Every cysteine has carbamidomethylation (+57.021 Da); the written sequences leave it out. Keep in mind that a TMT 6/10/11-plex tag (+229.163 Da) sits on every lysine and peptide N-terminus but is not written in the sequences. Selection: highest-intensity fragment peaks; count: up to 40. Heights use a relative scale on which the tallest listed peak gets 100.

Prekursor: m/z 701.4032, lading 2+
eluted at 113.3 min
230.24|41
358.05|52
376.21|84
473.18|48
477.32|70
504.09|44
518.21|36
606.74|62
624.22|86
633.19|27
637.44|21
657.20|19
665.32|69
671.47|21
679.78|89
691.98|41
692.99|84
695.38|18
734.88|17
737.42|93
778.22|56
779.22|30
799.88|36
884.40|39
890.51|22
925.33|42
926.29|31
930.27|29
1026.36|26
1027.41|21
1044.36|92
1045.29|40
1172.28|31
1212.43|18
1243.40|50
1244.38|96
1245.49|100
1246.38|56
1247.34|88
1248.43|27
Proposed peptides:
  QCFLFTK: 0.99
PTMs: only the fixed ones
Elemental formula: C60[13C]8H106N12[15N]2O15S
Calculated mass: 1400.7892 Da
Intensity explained: 48%
Peaks accounted for:
m/z 358.05: b1
m/z 376.21: y1
m/z 477.32: y2
m/z 518.21: b2
m/z 624.22: y3
m/z 637.44: a3
m/z 665.32: b3
m/z 691.98: prec-H2O++
m/z 737.42: y4
m/z 778.22: b4
m/z 779.22: b4 isotope
m/z 884.40: y5
m/z 925.33: b5
m/z 926.29: b5 isotope
m/z 1026.36: b6
m/z 1027.41: b6 isotope
m/z 1044.36: y6
m/z 1045.29: y6 isotope

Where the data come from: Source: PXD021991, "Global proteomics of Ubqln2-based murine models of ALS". The study's record names Homo sapiens and Mus musculus. Recorded for this sample: material: hippocampus; tmt channels: Ubqln2 knockout and wild type littermates mixed; method: TMT10-plex SPS-MS3, Orbitrap Fusion; fraction: 9. Proteolysis was carried out with trypsin. Dissociation method: CID. Fragments were measured at unit resolution, so match them within 0.5 m/z.